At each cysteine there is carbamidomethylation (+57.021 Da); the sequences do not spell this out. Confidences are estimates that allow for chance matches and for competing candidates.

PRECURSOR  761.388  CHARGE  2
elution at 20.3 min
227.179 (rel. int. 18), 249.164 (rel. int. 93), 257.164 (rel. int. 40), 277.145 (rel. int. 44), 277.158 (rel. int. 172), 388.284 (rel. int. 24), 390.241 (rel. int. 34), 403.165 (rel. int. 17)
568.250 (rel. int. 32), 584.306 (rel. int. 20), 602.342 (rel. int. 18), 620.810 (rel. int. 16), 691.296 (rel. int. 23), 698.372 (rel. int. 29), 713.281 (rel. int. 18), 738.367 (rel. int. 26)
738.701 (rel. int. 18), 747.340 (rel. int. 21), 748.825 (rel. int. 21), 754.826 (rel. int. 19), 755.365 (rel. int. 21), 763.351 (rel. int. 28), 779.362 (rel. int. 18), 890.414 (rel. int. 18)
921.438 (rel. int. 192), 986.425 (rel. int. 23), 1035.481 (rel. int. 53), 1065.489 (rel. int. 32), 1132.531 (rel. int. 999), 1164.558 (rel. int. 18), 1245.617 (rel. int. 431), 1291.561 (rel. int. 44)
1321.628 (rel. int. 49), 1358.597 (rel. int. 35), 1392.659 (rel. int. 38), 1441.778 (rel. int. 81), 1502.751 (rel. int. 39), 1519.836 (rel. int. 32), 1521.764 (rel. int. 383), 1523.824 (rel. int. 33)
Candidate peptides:
* YILPNPQQEYEK - 0.90
Formula: C70H104N16O22
Theoretical neutral mass: 1520.7511 Da
Matched intensity: 73%
Bond coverage: 4 of 11
Observed mass: 1520.761 Da
Ion assignments: 227.179 is int(IL), 249.164 is a2, 277.158 is b2, 390.241 is b3, 584.306 is b5-NH3, 921.438 is y7, 1035.481 is y8, 1132.531 is y9, 1245.617 is y10, 1521.764 is precursor

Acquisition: Digestion was done with trypsin. Mass spectrometer used: timsTOF Pro.